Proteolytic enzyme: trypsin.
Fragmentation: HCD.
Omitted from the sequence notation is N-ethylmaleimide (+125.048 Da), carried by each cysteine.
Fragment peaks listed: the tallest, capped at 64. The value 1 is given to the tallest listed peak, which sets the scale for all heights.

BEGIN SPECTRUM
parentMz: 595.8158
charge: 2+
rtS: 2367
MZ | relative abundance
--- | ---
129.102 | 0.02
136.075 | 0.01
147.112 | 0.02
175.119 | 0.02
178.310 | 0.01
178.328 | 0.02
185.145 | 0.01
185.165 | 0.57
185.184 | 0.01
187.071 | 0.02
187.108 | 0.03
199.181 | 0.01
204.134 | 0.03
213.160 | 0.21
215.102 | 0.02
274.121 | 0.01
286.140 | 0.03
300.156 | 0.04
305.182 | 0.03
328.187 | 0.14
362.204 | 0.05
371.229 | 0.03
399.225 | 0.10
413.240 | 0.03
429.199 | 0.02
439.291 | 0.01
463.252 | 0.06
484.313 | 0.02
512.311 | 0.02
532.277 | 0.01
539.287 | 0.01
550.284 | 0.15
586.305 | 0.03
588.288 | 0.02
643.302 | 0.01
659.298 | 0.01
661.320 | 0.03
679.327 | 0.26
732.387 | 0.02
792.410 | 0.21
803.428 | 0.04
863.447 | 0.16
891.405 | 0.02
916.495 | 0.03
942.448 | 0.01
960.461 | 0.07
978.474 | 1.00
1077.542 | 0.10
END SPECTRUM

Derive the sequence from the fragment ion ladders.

Converting the precursor at m/z 595.8158 (2+) to neutral mass gives 1189.617 Da.

Reading from the C-terminal end, the y series starts at water plus a proton (19.018):
y1 147.112: +128.094 = K
y2 204.134: +57.022 = G
y3 305.182: +101.048 = T
y4 362.204: +57.022 = G
y5 463.252: +101.048 = T
y6 550.284: +87.032 = S
y7 679.327: +129.043 = E
y8 792.410: +113.083 = L/I
y9 863.447: +71.037 = A
y10 978.474: +115.027 = D
y11 1077.542: +99.068 = V
Interval from the last y ion to the full peptide (MH+): 113.08 = L/I

Reading from the N-terminal end, the b series starts at a proton (1.007):
b2 213.160: +212.153 = a gap that may be L/I + V (this step gives no order)
b3 328.187: +115.027 = D
b4 399.225: +71.038 = A
b5 512.311: +113.086 = L/I

Answer: the peptide is LVDALESTGTGK, with calculated mass 1189.619 Da. The masses do not tell L from I, so that choice is not read from the ladders.

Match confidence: 0.99
Peak annotations: y1-18 129.102, y1 147.112, a2 185.165, int. DA 187.071, y2-17 187.108, y2 204.134, b2 213.160, int. VD 215.102, int. VDA 286.140, int. DAL 300.156, y3 305.182, b3 328.187, y4 362.204, a4 371.229, b4 399.225, int. DALE 429.199, y5 463.252, a5 484.313, b5 512.311, y6-18 532.277, y6 550.284, y7-18 661.320, y7 679.327, y8 792.410, y9 863.447, y10-18 960.461, y10 978.474, y11 1077.542